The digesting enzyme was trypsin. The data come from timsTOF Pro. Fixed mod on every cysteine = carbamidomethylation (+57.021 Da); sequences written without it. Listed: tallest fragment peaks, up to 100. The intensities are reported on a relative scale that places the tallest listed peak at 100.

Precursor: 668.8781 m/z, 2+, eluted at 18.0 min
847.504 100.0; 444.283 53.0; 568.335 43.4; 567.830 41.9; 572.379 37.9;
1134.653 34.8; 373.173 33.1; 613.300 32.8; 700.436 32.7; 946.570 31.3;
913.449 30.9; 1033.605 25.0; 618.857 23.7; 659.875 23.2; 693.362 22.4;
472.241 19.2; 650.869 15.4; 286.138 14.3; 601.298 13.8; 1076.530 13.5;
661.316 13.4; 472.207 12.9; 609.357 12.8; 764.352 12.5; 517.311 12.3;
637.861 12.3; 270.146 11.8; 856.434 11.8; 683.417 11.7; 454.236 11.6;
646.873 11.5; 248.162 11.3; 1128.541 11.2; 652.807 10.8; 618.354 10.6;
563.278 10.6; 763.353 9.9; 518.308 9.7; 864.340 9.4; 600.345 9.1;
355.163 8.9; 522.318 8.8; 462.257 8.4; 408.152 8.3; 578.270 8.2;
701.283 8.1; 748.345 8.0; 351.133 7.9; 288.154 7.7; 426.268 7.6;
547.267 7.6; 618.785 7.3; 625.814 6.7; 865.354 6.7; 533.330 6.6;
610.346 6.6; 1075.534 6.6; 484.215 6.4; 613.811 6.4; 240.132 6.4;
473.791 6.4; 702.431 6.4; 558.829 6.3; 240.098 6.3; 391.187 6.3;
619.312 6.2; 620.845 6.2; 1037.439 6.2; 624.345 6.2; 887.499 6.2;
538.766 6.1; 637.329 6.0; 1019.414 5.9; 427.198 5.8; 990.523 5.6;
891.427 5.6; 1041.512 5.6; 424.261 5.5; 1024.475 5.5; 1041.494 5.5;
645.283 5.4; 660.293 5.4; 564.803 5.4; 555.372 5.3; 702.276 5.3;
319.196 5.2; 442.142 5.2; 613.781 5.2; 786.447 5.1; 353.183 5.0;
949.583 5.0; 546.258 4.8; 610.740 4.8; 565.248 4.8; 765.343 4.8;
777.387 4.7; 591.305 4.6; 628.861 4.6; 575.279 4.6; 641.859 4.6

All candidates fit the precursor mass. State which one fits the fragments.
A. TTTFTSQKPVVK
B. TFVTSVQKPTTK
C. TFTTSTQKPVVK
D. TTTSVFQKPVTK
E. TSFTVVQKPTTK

Candidate D.

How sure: 99%
Matched peaks:
y2+ 248.16
internal-TSV-H2O 270.15
b3-H2O+ 286.14
internal-TSV 288.15
b4-H2O+ 373.17
b4+ 391.19
y7++ 424.26
y4-H2O+ 426.27
y4+ 444.28
b5-H2O+ 472.24
y8++ 473.79
y9++ 517.31
y10-H2O++ 558.83
y10++ 567.83
y10++ 13C 568.34
y5+ 572.38
y11-H2O++ 609.36
y11++ 618.35
b6-H2O+ 619.31
b6+ 637.33
parent-H2O++ 659.88
y6-NH3+ 683.42
y6+ 700.44
b7-NH3+ 748.35
y7+ 847.50
y8+ 946.57
b9+ 990.52
y9+ 1033.61
y10+ 1134.65